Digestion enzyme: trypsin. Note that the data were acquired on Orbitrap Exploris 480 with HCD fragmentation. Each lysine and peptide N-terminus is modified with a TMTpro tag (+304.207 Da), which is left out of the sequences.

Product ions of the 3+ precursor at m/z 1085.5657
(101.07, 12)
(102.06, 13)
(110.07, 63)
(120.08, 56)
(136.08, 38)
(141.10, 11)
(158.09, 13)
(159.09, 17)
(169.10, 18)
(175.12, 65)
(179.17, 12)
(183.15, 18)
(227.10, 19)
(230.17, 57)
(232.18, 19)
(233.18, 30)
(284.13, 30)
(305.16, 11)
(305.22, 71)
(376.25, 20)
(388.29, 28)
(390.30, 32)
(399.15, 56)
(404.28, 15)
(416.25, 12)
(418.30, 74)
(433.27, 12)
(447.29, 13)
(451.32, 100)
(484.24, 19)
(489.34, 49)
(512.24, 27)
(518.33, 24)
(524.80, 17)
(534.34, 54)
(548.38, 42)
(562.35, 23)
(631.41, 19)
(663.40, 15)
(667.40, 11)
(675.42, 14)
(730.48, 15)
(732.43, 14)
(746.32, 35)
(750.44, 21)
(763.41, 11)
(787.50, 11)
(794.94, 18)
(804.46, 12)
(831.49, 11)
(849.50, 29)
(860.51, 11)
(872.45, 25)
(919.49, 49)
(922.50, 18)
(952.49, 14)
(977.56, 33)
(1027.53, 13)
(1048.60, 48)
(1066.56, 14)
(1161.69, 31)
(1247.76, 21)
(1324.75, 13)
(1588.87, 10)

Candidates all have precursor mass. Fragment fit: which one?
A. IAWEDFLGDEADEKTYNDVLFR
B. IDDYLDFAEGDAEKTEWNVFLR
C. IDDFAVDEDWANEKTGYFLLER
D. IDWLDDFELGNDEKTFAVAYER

The peptide is IAWEDFLGDEADEKTYNDVLFR (A). In terms of matched b and y ions, the counts are 13 for A, 3 for B, 2 for C and 2 for D.

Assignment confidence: 0.99
Explained peaks: 102.06 (immonium E), 120.08 (immonium F), 136.08 (immonium Y), 158.09 (y1-NH3), 159.09 (immonium W), 175.12 (y1), 305.16 (y2-NH3), 305.22 (whole tag), 390.30 (a1), 418.30 (b1), 489.34 (b2), 534.34 (y4), 663.40 (internal EKT), 675.42 (b3), 763.41 (y6), 794.94 (y10^2), 804.46 (b4), 919.49 (b5), 952.49 (y13^2), 1027.53 (y8), 1066.56 (b6), 1588.87 (y10)